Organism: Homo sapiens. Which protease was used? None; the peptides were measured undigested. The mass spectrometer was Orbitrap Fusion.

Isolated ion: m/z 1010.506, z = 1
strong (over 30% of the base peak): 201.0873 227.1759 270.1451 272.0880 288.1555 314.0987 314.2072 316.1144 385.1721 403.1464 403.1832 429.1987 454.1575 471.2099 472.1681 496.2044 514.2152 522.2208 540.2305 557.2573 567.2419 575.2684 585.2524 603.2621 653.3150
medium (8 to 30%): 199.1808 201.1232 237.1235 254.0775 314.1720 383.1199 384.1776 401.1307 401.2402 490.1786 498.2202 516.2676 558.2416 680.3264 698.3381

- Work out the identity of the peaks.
  201.0873 → b2
316.1144 → b3
403.1464 → b4
490.1786 → b5
603.2621 → b6
472.1681 → b5-H2O
585.2524 → b6-H2O
698.3381 → b7-H2O
575.2684 → a6
270.1451 → internal SSL-H2O
288.1555 → internal SSL
314.2072 → internal SLL
401.2402 → internal SSLL
403.1832 → internal DSSL

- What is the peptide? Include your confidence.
  AEDSSLLIY 0.99